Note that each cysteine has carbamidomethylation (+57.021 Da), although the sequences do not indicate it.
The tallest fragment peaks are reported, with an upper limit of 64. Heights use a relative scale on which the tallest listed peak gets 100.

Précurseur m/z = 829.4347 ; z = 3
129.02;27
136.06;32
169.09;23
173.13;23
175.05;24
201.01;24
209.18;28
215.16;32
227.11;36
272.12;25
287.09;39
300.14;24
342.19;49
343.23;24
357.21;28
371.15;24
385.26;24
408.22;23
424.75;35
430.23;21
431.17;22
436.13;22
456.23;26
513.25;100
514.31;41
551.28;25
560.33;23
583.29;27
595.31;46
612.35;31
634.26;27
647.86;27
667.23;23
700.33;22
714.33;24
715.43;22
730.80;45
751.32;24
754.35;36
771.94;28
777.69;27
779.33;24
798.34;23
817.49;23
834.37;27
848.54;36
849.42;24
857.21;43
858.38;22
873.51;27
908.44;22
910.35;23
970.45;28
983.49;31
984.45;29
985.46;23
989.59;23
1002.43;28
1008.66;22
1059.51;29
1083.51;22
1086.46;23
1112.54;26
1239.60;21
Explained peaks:
  136.06 imm(Y)
  175.05 y1
  513.25 y4
  514.31 y4 M+1
  612.35 y5 or b7
  983.49 y8
  1002.43 y16 2+
  1059.51 y17 2+
  1083.51 b20-H2O 2+
  1239.60 y10
Proposed peptide: AAGGLLEYLEETQKENQVPLQR (0.90)
PTMs: none
Formula: C108H176N30O37
Monoisotopic mass: 2485.2813 Da
Bond coverage: 6 of 21
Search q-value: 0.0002
Protein's organism: Trichodesmium erythraeum
Measured neutral mass: 2485.282 Da

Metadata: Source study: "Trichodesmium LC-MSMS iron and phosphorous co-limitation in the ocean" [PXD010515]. Material from Trichodesmium erythraeum IMS101 was analysed. Experimental condition: strain: IMS101. Digestion: trypsin. Acquired on Orbitrap Fusion. The fragment scans are low resolution (about ±0.5 m/z).